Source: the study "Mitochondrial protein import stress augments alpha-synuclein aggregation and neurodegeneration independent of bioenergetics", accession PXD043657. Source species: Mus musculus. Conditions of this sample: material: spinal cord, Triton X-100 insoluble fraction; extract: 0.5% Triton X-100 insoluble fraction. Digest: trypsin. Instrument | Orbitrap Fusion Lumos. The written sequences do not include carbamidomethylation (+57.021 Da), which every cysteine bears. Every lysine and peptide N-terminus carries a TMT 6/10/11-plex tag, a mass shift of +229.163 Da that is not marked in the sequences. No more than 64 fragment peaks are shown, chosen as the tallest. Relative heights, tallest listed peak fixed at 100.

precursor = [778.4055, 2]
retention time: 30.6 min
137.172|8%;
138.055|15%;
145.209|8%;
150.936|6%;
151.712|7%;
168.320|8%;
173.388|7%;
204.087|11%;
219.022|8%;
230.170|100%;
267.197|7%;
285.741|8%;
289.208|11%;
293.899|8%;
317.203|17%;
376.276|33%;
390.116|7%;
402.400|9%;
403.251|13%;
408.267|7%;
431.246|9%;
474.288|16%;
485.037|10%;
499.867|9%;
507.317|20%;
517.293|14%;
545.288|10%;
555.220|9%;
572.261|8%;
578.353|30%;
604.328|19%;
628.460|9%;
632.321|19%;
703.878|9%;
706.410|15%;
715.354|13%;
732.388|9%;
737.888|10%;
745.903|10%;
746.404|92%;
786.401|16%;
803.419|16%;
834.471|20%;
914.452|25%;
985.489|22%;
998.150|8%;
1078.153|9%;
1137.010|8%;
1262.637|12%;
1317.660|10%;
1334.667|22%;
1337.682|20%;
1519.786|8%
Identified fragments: 376.276 = y1 +K; 507.317 = y2 +M; 578.353 = y3 +A; 706.410 = y4 +Q; 317.203 = b1 +S; 431.246 = b2 +N; 545.288 = b3 +N; 632.321 = b4 +S; 715.354 = b5-CH4SO; 914.452 = b7-CH4SO; 985.489 = b8-CH4SO; 289.208 = a1; 403.251 = a2; 517.293 = a3; 604.328 = a4; 746.404 = precursor-CH4SO²⁺; 230.170 = whole tag
ID: SNNSM(+15.99)AQAMK
Match probability: 0.99
Formula: C57[13C]8H112N16[15N]2O21S2 | Precursor mass error: +4.1 ppm | Intensity explained: 55% | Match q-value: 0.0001